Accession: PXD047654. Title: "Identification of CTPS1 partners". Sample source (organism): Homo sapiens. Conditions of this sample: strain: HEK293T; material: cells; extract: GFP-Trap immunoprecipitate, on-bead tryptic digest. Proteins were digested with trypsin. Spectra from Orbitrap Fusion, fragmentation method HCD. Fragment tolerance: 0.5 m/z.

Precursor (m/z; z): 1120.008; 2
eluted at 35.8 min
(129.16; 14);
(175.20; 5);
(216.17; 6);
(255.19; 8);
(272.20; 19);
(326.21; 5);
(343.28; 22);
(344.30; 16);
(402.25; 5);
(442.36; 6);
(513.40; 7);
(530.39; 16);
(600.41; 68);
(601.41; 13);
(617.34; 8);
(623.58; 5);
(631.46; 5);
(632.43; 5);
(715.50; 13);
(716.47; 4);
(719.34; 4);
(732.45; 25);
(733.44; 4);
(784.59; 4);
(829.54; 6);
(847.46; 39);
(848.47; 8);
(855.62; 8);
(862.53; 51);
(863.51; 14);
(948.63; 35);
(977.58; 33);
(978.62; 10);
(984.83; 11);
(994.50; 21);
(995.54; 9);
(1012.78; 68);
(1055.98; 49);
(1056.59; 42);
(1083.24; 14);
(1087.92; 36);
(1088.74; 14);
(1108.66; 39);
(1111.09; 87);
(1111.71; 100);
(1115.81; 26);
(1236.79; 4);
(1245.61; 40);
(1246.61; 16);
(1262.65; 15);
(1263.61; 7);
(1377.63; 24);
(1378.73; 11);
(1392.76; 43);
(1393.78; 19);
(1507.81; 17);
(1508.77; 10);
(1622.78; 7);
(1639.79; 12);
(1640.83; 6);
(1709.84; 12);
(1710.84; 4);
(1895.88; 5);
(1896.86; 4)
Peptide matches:
- KSKGESDDFHMDFDSAVAPR (99%)
Mods: none; Elemental formula: C95H143N27O34S; Monoisotopic mass: 2238.0011 Da; Matched intensity: 77%; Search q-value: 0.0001; Source protein: DNA topoisomerase 2-alpha (TOP2A, P11388); Observed mass: 2238.001 Da
Peak assignments:
(129.16; 14) ?;
(175.20; 5) y1;
(216.17; 6) b2;
(255.19; 8) y2-NH3;
(272.20; 19) y2;
(326.21; 5) ?;
(343.28; 22) y3;
(344.30; 16) b3;
(402.25; 5) ?;
(442.36; 6) y4;
(513.40; 7) ?;
(530.39; 16) b5;
(600.41; 68) y6;
(601.41; 13) y6 iso1;
(617.34; 8) b6;
(623.58; 5) y11^2;
(631.46; 5) ?;
(632.43; 5) ?;
(715.50; 13) y7;
(716.47; 4) y7 iso1;
(719.34; 4) ?;
(732.45; 25) b7;
(733.44; 4) b7 iso1;
(784.59; 4) ?;
(829.54; 6) b8-H2O;
(847.46; 39) b8;
(848.47; 8) b8 iso1;
(855.62; 8) y15^2;
(862.53; 51) y8;
(863.51; 14) y8 iso1;
(948.63; 35) y17^2;
(977.58; 33) y9;
(978.62; 10) y9 iso1;
(984.83; 11) b18^2;
(994.50; 21) b9;
(995.54; 9) b9 iso1;
(1012.78; 68) y18^2;
(1055.98; 49) y19^2;
(1056.59; 42) ?;
(1083.24; 14) ?;
(1087.92; 36) ?;
(1088.74; 14) ?;
(1108.66; 39) y10;
(1111.09; 87) prec-H2O^2;
(1111.71; 100) ?;
(1115.81; 26) ?;
(1236.79; 4) ?;
(1245.61; 40) y11;
(1246.61; 16) y11 iso1;
(1262.65; 15) b11;
(1263.61; 7) b11 iso1;
(1377.63; 24) b12;
(1378.73; 11) b12 iso1;
(1392.76; 43) y12;
(1393.78; 19) y12 iso1;
(1507.81; 17) y13;
(1508.77; 10) y13 iso1;
(1622.78; 7) ?;
(1639.79; 12) b14;
(1640.83; 6) b14 iso1;
(1709.84; 12) y15;
(1710.84; 4) y15 iso1;
(1895.88; 5) y17;
(1896.86; 4) b17